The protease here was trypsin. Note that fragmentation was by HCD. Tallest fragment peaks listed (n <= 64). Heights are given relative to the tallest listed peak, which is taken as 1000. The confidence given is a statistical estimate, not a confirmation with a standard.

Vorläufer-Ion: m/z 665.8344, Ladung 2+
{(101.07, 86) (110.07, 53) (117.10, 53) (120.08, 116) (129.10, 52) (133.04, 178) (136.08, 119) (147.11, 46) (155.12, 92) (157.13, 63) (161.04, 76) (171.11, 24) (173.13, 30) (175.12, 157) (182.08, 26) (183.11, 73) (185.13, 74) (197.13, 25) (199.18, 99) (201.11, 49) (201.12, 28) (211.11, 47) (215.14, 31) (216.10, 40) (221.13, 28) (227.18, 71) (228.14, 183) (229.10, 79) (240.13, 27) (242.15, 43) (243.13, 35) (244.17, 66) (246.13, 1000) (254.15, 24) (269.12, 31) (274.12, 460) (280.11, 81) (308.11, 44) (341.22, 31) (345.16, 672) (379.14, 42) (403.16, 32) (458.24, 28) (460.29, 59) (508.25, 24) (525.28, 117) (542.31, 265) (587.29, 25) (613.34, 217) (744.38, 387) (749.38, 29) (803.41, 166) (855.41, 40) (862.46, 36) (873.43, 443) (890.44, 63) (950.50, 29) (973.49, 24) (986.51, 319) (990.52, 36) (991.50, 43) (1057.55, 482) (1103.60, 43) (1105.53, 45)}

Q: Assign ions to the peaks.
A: {"175.12": "y1 +R", "542.31": "y5", "613.34": "y6 +A", "744.38": "y7 +M", "873.43": "y8 +E", "986.51": "y9 +L", "1057.55": "y10 +A", "274.12": "b2 +C(cam)L", "345.16": "b3 +A", "458.24": "b4 +L", "587.29": "b5 +E", "525.28": "y5-NH3", "855.41": "y8-H2O", "133.04": "a1", "246.13": "a2", "157.13": "internal LA-CO", "185.13": "internal LA", "215.14": "internal LE-CO", "243.13": "internal LE", "269.12": "internal PNG"}

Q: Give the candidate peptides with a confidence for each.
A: {"C(cam)LALEMAPNGVR": 0.99}
Probably co-isolated: VQIQIDYVQPK (2+), giving y1 147.11, b2 228.14, y2 244.17, b3 341.22, y6 749.38, y7 862.46, y9 1103.60